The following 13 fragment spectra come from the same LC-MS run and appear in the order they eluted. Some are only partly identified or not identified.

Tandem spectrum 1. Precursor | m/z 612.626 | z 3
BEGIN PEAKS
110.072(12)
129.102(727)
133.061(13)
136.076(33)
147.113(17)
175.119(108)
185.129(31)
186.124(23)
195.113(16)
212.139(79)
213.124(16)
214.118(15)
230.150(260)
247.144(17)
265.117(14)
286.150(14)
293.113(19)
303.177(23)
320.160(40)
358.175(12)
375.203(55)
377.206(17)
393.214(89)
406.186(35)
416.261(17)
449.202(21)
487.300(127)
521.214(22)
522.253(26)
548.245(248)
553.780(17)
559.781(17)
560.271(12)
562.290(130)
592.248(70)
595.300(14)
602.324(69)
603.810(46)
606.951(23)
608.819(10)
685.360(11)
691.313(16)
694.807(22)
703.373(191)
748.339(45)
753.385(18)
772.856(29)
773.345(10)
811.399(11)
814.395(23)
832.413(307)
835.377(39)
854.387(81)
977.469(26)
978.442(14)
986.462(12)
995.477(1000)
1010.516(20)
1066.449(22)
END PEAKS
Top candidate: KYRPPQGC(+71.04)SGVADC(+57.02)AR
Assignment confidence: toss-up, 40%
Next best: anything else, toss-up, 60%
Ion assignments: 175.119 = y1; 406.186 = y3; 521.214 = y4; 592.248 = y5; 691.313 = y6; 748.339 = y7; 835.377 = y8; 1066.449 = y10; 694.807 = y13++; 772.856 = y14++; 854.387 = y15++; 377.206 = b6-NH3++; 606.951 = precursor-NH3+++; 136.076 = immonium Y

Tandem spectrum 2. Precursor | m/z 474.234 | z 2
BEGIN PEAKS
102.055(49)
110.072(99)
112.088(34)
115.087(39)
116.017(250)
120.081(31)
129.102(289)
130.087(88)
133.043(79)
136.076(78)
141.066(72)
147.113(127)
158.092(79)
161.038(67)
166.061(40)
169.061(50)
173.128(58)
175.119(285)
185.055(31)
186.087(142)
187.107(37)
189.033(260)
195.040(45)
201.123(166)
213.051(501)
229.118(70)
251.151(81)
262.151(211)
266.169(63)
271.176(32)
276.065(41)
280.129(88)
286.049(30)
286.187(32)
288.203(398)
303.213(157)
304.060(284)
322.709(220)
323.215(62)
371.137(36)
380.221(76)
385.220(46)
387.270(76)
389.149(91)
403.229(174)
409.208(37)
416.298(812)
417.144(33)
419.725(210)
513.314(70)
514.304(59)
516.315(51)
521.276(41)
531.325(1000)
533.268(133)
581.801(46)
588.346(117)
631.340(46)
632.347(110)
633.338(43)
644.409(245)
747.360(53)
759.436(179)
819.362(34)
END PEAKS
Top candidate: (+27.99)-C(+57.02)DIDIRK
Assignment confidence: very likely, 90%
Matched intensity: 54%; Cleavages seen: 6 of 6
Ion assignments: 147.113 = y1; 303.213 = y2; 416.298 = y3; 531.325 = y4; 266.169 = y4++; 644.409 = y5; 322.709 = y5++; 759.436 = y6; 380.221 = y6++; 189.033 = b1; 304.060 = b2; 417.144 = b3; 129.102 = y1-H2O; 130.087 = y1-NH3; 286.187 = y2-NH3; 513.314 = y4-H2O; 514.304 = y4-NH3; 286.049 = b2-H2O; 161.038 = a1; 276.065 = a2; 389.149 = a3; 201.123 = int(DI-CO); 229.118 = int(DI); 385.220 = int(DIR); 112.088 = immonium R-NH3; 133.043 = immonium C(cam)

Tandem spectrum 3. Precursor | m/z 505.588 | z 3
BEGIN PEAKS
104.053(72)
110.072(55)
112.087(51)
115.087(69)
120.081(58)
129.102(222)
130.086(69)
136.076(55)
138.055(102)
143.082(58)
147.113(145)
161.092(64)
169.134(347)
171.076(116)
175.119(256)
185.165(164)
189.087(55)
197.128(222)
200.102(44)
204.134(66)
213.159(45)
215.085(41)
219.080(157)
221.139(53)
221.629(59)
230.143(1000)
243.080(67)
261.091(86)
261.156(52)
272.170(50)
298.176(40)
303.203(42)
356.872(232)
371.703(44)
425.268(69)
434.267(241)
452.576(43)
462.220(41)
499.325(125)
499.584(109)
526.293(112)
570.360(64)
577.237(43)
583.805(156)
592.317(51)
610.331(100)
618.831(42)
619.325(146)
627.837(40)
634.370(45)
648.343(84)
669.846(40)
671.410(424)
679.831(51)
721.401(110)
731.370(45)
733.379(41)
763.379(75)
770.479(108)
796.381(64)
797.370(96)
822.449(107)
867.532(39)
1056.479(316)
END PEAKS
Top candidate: (+27.99)-MTADGRLPADQRR
Assignment confidence: long shot, 30%
Next best: MT(+27.99)ADGRLPADQRR, long shot, 5%; anything else, likely, 65%
Ion assignments under the best match: 175.119 = y1; 230.143 = y3++; 371.703 = y6++; 592.317 = y10++; 627.837 = y11++; 452.576 = y12+++; 261.091 = b2; 1056.479 = b10; 221.629 = y3-NH3++; 526.293 = y9-NH3++; 583.805 = y10-NH3++; 618.831 = y11-H2O++; 619.325 = y11-NH3++; 669.846 = y12-NH3++; 243.080 = b2-H2O; 462.220 = b9-H2O++; 499.584 = precursor-H2O+++; 104.053 = immonium M; 112.087 = immonium R-NH3

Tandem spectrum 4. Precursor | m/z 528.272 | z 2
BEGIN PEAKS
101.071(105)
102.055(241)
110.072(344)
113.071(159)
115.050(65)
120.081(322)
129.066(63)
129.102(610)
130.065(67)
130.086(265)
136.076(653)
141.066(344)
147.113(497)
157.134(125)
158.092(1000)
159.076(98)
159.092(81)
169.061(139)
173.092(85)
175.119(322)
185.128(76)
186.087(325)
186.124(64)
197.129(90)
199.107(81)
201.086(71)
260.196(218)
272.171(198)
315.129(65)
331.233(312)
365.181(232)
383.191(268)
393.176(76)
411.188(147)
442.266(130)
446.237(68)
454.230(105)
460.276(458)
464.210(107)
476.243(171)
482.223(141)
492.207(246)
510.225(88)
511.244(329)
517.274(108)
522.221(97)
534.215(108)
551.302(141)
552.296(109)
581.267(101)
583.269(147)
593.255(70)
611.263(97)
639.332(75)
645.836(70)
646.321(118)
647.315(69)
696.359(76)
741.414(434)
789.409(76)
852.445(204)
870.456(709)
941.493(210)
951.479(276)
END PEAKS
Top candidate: NAEN(-17.03)AIEALK
Assignment confidence: likely, 70%
Next best: anything else, long shot, 30%
Ion assignments: 147.113 = y1; 260.196 = y2; 331.233 = y3; 460.276 = y4; 741.414 = y7; 870.456 = y8; 941.493 = y9; 186.087 = b2; 315.129 = b3; 129.102 = y1-H2O; 130.086 = y1-NH3; 442.266 = y4-H2O; 852.445 = y8-H2O; 169.061 = b2-NH3; 158.092 = a2; 411.188 = int(EN(-17.03)AI); 102.055 = immonium E

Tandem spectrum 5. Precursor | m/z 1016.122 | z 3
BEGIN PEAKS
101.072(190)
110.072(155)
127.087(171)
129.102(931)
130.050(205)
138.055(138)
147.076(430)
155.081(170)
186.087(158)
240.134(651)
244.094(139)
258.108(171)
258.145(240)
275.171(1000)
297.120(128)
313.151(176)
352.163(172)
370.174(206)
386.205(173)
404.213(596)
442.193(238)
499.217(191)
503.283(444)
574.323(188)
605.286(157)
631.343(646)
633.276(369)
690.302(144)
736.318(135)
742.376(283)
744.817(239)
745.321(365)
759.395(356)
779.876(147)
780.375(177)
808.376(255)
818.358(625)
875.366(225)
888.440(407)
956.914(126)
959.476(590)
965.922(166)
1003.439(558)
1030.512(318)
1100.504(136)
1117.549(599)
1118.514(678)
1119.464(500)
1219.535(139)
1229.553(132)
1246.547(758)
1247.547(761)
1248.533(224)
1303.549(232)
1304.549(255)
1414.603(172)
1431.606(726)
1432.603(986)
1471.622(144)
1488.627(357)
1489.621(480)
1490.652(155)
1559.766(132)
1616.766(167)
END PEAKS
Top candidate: E(-18.01)TPWHGQGQDQGQGPSQESAAEQGAVEKQ
Assignment confidence: toss-up, 55%
Next best: ET(-18.01)PWHGQGQDQGQGPSQESAAEQGAVEKQ, long shot, 25%; anything else, long shot, 20%
Ion assignments under the best match: 147.076 = y1; 275.171 = y2; 404.213 = y3; 503.283 = y4; 574.323 = y5; 631.343 = y6; 759.395 = y7; 888.440 = y8; 959.476 = y9; 1030.512 = y10; 1117.549 = y11; 779.876 = y15++; 808.376 = y16++; 633.276 = b5; 690.302 = b6; 818.358 = b7; 875.366 = b8; 1003.439 = b9; 1303.549 = b12; 1431.606 = b13; 1488.627 = b14; 744.817 = b14++; 130.050 = y1-NH3; 258.145 = y2-NH3; 386.205 = y3-H2O; 742.376 = y7-NH3; 1100.504 = y11-NH3; 1229.553 = y12-NH3; 1414.603 = b13-NH3; 1471.622 = b14-NH3; 956.914 = b18-NH3++; 605.286 = a5; 127.087 = int(GP-CO); 155.081 = int(GP); 186.087 = int(GQ); 244.094 = int(QD); 258.108 = int(QE); 313.151 = int(PSQ); 370.174 = int(QGPS); 442.193 = int(PSQE); 101.072 = immonium Q; 110.072 = immonium H; 745.321 = b14++ isotope; 780.375 = y15++ isotope; 1304.549 = b12 isotope; 1432.603 = b13 isotope; 1489.621 = b14 isotope

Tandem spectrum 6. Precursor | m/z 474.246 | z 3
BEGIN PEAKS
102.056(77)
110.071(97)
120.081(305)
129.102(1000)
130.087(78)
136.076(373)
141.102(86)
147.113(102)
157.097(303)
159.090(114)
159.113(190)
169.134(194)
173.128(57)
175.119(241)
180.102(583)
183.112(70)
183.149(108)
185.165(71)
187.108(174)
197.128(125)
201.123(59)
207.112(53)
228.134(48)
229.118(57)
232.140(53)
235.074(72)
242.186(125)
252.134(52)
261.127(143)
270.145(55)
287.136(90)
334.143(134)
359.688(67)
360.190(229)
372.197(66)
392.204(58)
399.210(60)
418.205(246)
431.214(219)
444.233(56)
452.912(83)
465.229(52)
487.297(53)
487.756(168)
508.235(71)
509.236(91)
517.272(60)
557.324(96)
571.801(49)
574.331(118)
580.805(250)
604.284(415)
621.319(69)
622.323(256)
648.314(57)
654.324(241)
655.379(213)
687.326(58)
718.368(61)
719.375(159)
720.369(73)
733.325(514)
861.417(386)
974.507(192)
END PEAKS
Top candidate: IM(+15.99)SVIKEWGT(+27.99)GR
Assignment confidence: very likely, 85%
Next best: anything else, long shot, 15%
Matched intensity: 39%; Cleavages seen: 9 of 11
Ion assignments: 175.119 = y1; 232.140 = y2; 418.205 = y4; 604.284 = y5; 733.325 = y6; 861.417 = y7; 431.214 = y7++; 974.507 = y8; 487.756 = y8++; 580.805 = y10++; 654.324 = y11++; 261.127 = b2; 571.801 = y10-H2O++; 622.323 = y11-CH4SO++; 197.128 = b2-CH4SO; 452.912 = precursor-CH4SO+++; 334.143 = int(M(+15.99)SV); 102.056 = immonium E; 159.090 = immonium W

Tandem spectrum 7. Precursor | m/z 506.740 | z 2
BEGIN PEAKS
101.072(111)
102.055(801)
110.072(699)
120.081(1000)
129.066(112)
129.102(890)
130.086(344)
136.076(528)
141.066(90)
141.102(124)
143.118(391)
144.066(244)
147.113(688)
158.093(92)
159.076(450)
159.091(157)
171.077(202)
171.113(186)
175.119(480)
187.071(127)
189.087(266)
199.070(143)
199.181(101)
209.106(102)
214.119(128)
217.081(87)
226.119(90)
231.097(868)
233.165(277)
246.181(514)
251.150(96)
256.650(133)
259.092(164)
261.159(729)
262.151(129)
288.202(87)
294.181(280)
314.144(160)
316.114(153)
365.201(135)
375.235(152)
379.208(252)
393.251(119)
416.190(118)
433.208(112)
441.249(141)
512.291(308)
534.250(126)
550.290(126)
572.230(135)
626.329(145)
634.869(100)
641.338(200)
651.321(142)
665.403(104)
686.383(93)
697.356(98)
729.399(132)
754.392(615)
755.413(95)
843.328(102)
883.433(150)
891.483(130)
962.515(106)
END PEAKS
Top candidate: no reliable match

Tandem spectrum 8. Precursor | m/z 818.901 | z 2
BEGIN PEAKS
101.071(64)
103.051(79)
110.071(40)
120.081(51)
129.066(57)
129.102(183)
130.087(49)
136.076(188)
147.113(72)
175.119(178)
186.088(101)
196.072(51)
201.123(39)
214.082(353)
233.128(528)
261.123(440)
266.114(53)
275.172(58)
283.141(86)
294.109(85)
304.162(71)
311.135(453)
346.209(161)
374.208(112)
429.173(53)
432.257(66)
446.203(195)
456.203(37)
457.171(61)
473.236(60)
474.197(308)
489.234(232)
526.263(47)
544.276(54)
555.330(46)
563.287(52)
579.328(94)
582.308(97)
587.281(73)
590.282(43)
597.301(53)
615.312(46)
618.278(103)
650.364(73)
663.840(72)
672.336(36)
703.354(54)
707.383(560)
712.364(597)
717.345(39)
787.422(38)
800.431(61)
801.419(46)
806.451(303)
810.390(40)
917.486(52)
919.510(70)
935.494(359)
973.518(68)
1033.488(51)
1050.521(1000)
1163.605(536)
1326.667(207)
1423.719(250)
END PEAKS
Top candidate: (+27.99)-GQPYIDEVGAFKER
Assignment confidence: likely, 80%
Next best: anything else, long shot, 20%
Ion assignments: 175.119 = y1; 304.162 = y2; 432.257 = y3; 579.328 = y4; 650.364 = y5; 707.383 = y6; 806.451 = y7; 935.494 = y8; 1050.521 = y9; 1163.605 = y10; 582.308 = y10++; 1326.667 = y11; 663.840 = y11++; 1423.719 = y12; 712.364 = y12++; 214.082 = b2; 311.135 = b3; 474.197 = b4; 587.281 = b5; 917.486 = y8-H2O; 1033.488 = y9-NH3; 703.354 = y12-H2O++; 196.072 = b2-H2O; 294.109 = b3-NH3; 457.171 = b4-NH3; 186.088 = a2; 283.141 = a3; 446.203 = a4; 810.390 = precursor-NH3++; 129.066 = int(GA); 233.128 = int(PY-CO); 261.123 = int(PY); 374.208 = int(PYI); 489.234 = int(PYID); 618.278 = int(PYIDE); 717.345 = int(PYIDEV); 101.071 = immonium Q; 120.081 = immonium F; 136.076 = immonium Y

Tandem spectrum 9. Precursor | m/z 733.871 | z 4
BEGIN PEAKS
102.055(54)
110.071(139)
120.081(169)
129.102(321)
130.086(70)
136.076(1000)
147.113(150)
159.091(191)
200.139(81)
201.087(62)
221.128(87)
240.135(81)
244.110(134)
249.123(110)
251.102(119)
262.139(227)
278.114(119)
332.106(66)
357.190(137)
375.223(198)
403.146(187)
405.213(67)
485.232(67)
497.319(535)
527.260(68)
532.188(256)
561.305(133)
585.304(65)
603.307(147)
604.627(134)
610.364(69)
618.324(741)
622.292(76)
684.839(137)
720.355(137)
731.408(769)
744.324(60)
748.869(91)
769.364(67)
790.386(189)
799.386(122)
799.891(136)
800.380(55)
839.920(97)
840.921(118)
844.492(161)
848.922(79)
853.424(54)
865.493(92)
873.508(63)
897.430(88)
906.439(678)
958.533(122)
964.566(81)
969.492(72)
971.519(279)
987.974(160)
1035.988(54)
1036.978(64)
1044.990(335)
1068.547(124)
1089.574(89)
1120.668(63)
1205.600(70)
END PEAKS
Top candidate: (+27.99)-GKAEAHFSLVHYAGTVDYNIIGWLDK
Assignment confidence: toss-up, 45%
Next best: GK(+27.99)AEAHFSLVHYAGTVDYNIIGWLDK, long shot, 10%; anything else, toss-up, 45%
Ion assignments under the best match: 147.113 = y1; 262.139 = y2; 375.223 = y3; 561.305 = y4; 618.324 = y5; 731.408 = y6; 844.492 = y7; 958.533 = y8; 485.232 = b5; 622.292 = b6; 769.364 = b7; 1068.547 = b10; 1205.600 = b11; 603.307 = b11++; 684.839 = b12++; 720.355 = b13++; 748.869 = b14++; 799.386 = b15++; 848.922 = b16++; 906.439 = b17++; 604.627 = b17+++; 987.974 = b18++; 1044.990 = b19++; 853.424 = b23+++; 129.102 = y1-H2O; 130.086 = y1-NH3; 790.386 = b15-H2O++; 839.920 = b16-H2O++; 897.430 = b17-H2O++; 1035.988 = b19-H2O++; 200.139 = int(KA); 201.087 = int(AE); 244.110 = int(GW); 278.114 = int(YN); 357.190 = int(IGW); 102.055 = immonium E; 110.071 = immonium H; 120.081 = immonium F; 136.076 = immonium Y; 159.091 = immonium W; 799.891 = b15++ isotope

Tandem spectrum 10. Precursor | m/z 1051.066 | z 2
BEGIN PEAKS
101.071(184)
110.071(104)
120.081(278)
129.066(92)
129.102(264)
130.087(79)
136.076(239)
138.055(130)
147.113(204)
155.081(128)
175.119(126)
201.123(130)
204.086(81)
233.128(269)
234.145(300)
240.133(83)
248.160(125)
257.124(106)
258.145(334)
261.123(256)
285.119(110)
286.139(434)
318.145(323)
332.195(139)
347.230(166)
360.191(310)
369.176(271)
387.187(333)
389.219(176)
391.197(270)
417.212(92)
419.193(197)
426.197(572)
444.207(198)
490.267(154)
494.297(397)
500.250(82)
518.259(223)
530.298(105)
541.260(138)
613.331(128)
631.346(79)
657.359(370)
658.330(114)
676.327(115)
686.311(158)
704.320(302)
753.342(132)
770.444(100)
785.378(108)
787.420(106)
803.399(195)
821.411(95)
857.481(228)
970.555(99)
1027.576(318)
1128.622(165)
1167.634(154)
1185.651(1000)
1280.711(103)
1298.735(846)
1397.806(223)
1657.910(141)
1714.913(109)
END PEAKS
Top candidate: (+27.99)-TGVTGPYVLGTGLSLYFLSK
Assignment confidence: likely, 70%
Next best: TGVT(+27.99)GPYVLGTGLSLYFLSK, long shot, 15%; T(+27.99)GVTGPYVLGTGLSLYFLSK, long shot, 5%
Ion assignments under the best match: 147.113 = y1; 234.145 = y2; 347.230 = y3; 494.297 = y4; 657.359 = y5; 770.444 = y6; 857.481 = y7; 970.555 = y8; 1027.576 = y9; 1128.622 = y10; 1185.651 = y11; 1298.735 = y12; 1397.806 = y13; 1657.910 = y15; 1714.913 = y16; 286.139 = b3; 387.187 = b4; 444.207 = b5; 541.260 = b6; 704.320 = b7; 803.399 = b8; 129.102 = y1-H2O; 130.087 = y1-NH3; 1167.634 = y11-H2O; 1280.711 = y12-H2O; 369.176 = b4-H2O; 426.197 = b5-H2O; 686.311 = b7-H2O; 785.378 = b8-H2O; 258.145 = a3; 676.327 = a7; 155.081 = int(GP); 201.123 = int(VT); 233.128 = int(PY-CO); 261.123 = int(PY); 318.145 = int(GPY); 360.191 = int(PYV); 417.212 = int(GPYV); 419.193 = int(TGPY); 530.298 = int(PYVLG); 631.346 = int(PYVLGT); 120.081 = immonium F; 136.076 = immonium Y

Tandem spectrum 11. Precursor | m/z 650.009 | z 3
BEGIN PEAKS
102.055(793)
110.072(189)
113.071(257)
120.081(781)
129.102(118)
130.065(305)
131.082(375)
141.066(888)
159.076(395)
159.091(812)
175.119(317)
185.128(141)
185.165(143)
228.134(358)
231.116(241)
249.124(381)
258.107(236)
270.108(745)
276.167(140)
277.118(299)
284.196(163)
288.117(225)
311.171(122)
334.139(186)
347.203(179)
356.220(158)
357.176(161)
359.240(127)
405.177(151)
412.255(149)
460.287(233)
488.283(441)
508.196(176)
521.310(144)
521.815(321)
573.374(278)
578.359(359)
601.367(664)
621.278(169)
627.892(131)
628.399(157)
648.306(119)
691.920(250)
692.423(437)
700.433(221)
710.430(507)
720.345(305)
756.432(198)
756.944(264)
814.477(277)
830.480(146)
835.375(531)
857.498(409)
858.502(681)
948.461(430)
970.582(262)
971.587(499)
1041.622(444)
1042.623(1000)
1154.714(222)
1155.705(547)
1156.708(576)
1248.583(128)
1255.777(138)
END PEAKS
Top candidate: C(+57.02)N(-17.03)LHLVDIWNVIEALR
Assignment confidence: likely, 70%
Next best: anything else, long shot, 30%
Ion assignments: 175.119 = y1; 359.240 = y3; 488.283 = y4; 601.367 = y5; 700.433 = y6; 814.477 = y7; 508.196 = b4; 621.278 = b5; 720.345 = b6; 835.375 = b7; 948.461 = b8; 1248.583 = b10; 102.055 = immonium E; 110.072 = immonium H; 159.091 = immonium W

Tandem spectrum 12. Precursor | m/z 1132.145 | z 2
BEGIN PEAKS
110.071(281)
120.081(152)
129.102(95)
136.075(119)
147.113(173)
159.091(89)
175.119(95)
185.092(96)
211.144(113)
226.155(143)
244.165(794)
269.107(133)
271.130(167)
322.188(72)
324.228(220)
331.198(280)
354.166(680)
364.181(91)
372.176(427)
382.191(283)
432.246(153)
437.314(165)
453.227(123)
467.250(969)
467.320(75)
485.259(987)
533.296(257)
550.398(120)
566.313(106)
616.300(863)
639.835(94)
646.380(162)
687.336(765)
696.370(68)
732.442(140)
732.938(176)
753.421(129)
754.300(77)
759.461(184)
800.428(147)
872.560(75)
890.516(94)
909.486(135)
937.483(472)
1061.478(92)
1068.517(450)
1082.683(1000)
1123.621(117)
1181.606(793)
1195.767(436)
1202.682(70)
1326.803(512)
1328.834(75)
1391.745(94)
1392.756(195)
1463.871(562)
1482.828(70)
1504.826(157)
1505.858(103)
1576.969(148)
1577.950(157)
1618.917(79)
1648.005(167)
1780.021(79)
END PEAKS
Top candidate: (+27.99)-ELTLMALHMIPLILLTTSPK
Assignment confidence: very likely, 90%
Matched intensity: 88%; Cleavages seen: 18 of 19
Ion assignments: 147.113 = y1; 244.165 = y2; 331.198 = y3; 432.246 = y4; 533.296 = y5; 646.380 = y6; 759.461 = y7; 872.560 = y8; 1082.683 = y10; 1195.767 = y11; 1326.803 = y12; 1463.871 = y13; 732.442 = y13++; 1576.969 = y14; 1648.005 = y15; 271.130 = b2; 372.176 = b3; 485.259 = b4; 616.300 = b5; 687.336 = b6; 800.428 = b7; 937.483 = b8; 1068.517 = b9; 1181.606 = b10; 639.835 = b11++; 1391.745 = b12; 696.370 = b12++; 1504.826 = b13; 129.102 = y1-H2O; 226.155 = y2-H2O; 354.166 = b3-H2O; 467.250 = b4-H2O; 909.486 = a8; 1123.621 = precursor-NH3++; 185.092 = int(SP); 211.144 = int(IP); 269.107 = int(HM); 322.188 = int(ALH); 324.228 = int(IPL); 382.191 = int(LHM); 437.314 = int(IPLI); 453.227 = int(MALH); 550.398 = int(PLILL); 110.071 = immonium H; 732.938 = y13++ isotope

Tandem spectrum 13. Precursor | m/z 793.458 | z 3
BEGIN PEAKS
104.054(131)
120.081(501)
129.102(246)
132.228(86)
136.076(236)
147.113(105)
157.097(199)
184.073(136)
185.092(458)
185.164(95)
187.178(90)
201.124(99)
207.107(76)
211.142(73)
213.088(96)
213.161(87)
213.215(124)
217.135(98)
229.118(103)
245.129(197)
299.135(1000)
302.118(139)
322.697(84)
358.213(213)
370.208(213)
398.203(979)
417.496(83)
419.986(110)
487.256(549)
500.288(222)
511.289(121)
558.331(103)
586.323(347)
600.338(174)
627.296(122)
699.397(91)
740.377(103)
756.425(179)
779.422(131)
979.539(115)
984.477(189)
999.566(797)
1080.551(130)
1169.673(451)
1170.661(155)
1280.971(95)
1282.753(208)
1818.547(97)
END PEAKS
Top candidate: (+27.99)-GVNVIPFLEVIGLPDSIVDILK
Assignment confidence: toss-up, 40%
Next best: anything else, toss-up, 60%
Ion assignments: 147.113 = y1; 999.566 = y9; 500.288 = y9++; 1169.673 = y11; 1282.753 = y12; 185.092 = b2; 299.135 = b3; 398.203 = b4; 511.289 = b5; 129.102 = y1-H2O; 979.539 = b9-H2O; 157.097 = a2; 370.208 = a4; 185.164 = int(VI-CO); 201.124 = int(SI); 211.142 = int(IP); 213.088 = int(PD); 213.161 = int(VI); 217.135 = int(PF-CO); 229.118 = int(EV); 245.129 = int(PF); 358.213 = int(IPF); 487.256 = int(PFLE); 586.323 = int(PFLEV); 627.296 = int(PDSIVD); 120.081 = immonium F

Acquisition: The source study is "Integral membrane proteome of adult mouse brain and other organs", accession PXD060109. Sample organism: Mus musculus. Digestion enzyme: trypsin.